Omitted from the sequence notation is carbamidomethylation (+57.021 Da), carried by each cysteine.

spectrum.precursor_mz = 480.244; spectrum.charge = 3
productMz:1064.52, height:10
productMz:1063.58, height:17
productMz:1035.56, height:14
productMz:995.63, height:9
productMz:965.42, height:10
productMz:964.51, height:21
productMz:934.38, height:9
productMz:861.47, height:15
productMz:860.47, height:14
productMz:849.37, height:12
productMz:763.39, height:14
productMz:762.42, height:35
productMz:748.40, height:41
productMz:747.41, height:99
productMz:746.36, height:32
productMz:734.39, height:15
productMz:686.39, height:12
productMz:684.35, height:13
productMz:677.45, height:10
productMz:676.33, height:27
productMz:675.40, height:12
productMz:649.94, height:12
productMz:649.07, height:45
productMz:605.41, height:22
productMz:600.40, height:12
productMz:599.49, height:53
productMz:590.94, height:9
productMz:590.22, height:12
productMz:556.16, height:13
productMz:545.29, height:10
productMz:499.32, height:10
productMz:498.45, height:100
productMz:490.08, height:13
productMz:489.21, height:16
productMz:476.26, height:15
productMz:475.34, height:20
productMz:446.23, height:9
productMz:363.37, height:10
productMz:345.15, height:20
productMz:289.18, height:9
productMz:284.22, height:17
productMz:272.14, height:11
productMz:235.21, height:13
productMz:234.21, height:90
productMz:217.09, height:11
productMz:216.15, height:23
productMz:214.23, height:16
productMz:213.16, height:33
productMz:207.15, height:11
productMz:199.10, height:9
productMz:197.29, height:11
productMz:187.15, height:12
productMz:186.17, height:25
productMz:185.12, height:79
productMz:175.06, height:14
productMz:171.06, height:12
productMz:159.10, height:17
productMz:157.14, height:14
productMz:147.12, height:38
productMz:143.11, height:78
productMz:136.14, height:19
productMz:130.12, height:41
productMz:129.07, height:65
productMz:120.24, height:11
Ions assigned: y1 = 147.12 | y2 = 234.21 | y3 = 363.37 | y8 = 995.63 | y8^2 = 498.45 | y9^2 = 556.16 | y10^2 = 599.49 | y11^2 = 649.07 | y12^2 = 684.35 | b2 = 143.11 | y1-H2O = 129.07 | y2-H2O = 216.15 | y3-H2O = 345.15 | y4-H2O = 446.23 | Imm-F = 120.24
Possible identities: {"AAVSDIRDFTESK": "very strong, 99%"}
PTMs: none; Bonds covered: 8 of 12; Precursor neutral mass: 1437.710 Da; Order taken from the database: I6-T10

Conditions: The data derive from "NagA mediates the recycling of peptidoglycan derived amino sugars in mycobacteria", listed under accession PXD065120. The sample was obtained from Mycolicibacterium smegmatis. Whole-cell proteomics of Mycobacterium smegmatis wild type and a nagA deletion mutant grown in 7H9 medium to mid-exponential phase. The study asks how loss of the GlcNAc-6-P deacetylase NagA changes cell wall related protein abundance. Sample details: material: whole cells; medium: Middlebrook 7H9; time: mid-exponential phase (OD600 0.8); genotype: wild type. Digestion of the proteins employed trypsin. Spectrometer: Orbitrap Fusion. Expect fragment mass errors of up to 0.5 m/z.